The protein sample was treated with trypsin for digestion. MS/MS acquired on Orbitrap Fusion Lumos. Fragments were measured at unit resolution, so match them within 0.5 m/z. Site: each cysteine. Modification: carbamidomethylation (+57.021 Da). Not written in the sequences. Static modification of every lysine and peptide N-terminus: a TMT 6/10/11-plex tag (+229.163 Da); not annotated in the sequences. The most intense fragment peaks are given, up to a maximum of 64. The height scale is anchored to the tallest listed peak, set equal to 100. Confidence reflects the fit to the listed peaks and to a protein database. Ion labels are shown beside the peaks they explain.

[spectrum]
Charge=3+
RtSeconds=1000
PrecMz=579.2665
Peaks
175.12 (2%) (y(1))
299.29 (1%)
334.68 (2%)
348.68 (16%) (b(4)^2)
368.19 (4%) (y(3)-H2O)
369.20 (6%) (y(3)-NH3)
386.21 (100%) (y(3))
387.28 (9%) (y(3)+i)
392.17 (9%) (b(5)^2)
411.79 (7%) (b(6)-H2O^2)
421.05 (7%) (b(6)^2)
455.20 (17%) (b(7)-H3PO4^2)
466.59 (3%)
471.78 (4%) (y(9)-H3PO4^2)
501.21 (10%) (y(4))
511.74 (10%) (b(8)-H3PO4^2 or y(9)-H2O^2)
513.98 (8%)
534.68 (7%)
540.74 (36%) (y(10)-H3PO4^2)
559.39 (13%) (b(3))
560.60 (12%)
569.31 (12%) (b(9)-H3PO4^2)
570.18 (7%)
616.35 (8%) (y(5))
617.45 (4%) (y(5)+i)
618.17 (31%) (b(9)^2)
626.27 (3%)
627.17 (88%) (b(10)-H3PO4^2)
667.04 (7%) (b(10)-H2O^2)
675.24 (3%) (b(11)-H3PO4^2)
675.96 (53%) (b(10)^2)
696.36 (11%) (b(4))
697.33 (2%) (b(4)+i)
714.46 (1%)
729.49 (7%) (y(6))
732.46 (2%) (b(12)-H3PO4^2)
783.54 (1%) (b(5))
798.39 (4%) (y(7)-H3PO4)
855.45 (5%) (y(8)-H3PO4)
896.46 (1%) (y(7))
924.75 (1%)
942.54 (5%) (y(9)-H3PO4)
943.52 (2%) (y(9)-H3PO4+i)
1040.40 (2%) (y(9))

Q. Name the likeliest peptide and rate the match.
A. SLEHSGS(+79.97)LDDPNR
Assignment confidence: very high, 98%

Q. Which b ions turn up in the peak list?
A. b3, b4, b5, b6, b9 and b10.